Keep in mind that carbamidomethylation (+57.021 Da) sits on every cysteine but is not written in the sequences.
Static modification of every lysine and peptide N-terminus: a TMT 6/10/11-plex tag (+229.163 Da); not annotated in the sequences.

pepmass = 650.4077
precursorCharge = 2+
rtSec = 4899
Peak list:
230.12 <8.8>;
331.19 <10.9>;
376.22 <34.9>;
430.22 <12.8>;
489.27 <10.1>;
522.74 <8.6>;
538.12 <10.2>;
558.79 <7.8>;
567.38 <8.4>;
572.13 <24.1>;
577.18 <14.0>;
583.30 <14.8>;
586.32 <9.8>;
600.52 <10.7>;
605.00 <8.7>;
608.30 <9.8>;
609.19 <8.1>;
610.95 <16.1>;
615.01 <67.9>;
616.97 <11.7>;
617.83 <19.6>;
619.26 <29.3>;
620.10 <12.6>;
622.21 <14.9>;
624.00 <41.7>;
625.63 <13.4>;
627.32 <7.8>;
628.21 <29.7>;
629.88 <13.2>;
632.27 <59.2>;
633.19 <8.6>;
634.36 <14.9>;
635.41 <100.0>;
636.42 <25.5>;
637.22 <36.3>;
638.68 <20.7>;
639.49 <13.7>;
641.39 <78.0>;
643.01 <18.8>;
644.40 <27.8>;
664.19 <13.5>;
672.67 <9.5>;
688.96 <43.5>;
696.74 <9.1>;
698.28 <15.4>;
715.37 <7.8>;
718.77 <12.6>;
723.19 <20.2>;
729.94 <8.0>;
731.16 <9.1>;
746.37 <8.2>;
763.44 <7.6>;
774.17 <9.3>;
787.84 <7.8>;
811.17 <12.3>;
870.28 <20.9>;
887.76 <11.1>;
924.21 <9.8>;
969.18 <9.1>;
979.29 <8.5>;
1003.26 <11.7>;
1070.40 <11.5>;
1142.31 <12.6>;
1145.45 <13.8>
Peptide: TVFSFLK, 95%
Calculated mass: 1298.8004 Da | Precursor error: +0.3 ppm | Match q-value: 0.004 | Measured neutral mass: 1298.801 Da
Assignments: {"b1": 331.19, "y1": 376.22, "b2": 430.22, "y2": 489.27, "b3": 577.18, "y3-NH3": 619.26, "y3-NH3 13C": 620.10, "prec-H2O++": 641.39, "b4": 664.19, "y4": 723.19, "b5": 811.17, "y5": 870.28, "b6": 924.21}

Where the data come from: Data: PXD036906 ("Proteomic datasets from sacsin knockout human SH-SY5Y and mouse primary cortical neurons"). Sampled organism(s): Mus musculus. Digestion enzyme: trypsin. Ion dissociation was performed by CID. Fragment m/z values are accurate only to about 0.5.